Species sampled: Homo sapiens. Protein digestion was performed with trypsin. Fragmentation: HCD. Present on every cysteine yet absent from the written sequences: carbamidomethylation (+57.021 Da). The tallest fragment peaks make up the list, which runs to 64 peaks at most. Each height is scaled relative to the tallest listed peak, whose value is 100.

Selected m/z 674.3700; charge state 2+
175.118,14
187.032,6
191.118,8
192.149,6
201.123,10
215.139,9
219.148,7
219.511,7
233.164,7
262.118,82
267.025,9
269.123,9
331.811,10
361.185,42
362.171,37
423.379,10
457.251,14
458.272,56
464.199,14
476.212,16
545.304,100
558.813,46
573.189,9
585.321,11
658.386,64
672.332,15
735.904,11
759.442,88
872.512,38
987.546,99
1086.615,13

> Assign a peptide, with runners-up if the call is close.
[+43.0058]-AFVDLTLSPSVR
Confidence in the match: 99%
Also possible: n/a

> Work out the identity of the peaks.
175.118 [y1], 201.123 [internal LS], 215.139 [internal LT], 262.118 [b2], 361.185 [b3], 362.171 [internal FVD], 458.272 [y4], 476.212 [b4], 545.304 [y5], 658.386 [y6], 672.332 [b6-H2O], 759.442 [y7], 872.512 [y8], 987.546 [y9], 1086.615 [y10]

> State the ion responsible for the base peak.
The identity of the m/z 545.304 peak is y5: the last 5 residues (SPSVR), charge 1+.

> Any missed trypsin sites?
Missed sites: 0.